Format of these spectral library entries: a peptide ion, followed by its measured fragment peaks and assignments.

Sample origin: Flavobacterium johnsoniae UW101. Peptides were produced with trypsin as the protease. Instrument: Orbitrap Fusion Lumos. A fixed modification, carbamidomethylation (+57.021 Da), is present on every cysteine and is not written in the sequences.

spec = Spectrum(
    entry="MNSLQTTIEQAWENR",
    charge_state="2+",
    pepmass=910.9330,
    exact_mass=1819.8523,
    peak_list={
    1700.736: 29,
    1522.555: 27,
    1488.754: (42, "y(12)"),
    1375.664: (83, "y(11)"),
    1247.598: (100, "y(10)"),
    1243.631: 28,
    1146.553: (72, "b(10)"),
    932.425: (79, "y(7)"),
    803.378: (29, "y(6)"),
    553.703: 31,
    441.295: 29,
    333.122: (37, "b(3)"),
    289.161: (37, "y(2)"),
    289.118: 27,
    246.092: (30, "b(2)"),
    200.182: 24,
    162.155: 22
}
)
ID confidence: 99%